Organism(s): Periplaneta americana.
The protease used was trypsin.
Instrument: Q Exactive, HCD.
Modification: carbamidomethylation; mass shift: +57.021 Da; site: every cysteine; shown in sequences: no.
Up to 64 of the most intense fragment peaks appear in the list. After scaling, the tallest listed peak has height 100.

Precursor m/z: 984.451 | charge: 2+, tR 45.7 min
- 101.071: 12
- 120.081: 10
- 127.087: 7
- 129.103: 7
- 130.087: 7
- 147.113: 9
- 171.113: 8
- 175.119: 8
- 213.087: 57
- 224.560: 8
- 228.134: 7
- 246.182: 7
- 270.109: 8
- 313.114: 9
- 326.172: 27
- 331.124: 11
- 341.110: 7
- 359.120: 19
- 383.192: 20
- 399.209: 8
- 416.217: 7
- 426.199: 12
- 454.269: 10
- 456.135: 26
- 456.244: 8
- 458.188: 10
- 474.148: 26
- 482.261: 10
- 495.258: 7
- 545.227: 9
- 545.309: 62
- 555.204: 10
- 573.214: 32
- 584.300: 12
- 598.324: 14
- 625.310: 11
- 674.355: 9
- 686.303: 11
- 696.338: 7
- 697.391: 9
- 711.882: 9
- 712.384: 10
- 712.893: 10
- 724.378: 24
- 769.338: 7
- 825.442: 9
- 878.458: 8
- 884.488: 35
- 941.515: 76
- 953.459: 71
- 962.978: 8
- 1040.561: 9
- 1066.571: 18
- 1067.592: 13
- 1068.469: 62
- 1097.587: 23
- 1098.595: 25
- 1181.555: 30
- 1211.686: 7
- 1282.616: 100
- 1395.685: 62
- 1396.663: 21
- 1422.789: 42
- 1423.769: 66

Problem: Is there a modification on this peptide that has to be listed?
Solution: Yes, deamidation on N2.

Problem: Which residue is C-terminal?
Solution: R = arginine.

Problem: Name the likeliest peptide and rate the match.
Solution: DN[Deamidated]GADVITLDGGDVFTAMR [0.95]

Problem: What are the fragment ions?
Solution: 175.119 [y1], 625.310 [y5], 724.378 [y6], 953.459 [y9], 1068.469 [y10], 1181.555 [y11], 1282.616 [y12], 1395.685 [y13], 359.120 [b4], 474.148 [b5], 573.214 [b6], 686.303 [b7], 341.110 [b4-H2O], 456.135 [b5-H2O], 555.204 [b6-H2O], 769.338 [b8-H2O], 331.124 [a4], 120.081 [immonium F]

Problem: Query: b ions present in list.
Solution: b4, b5, b6 and b7.

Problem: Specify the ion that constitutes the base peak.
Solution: The signal at m/z 1282.616 corresponds to y12, namely the last 12 residues (TLDGGDVFTAMR), charge 1+.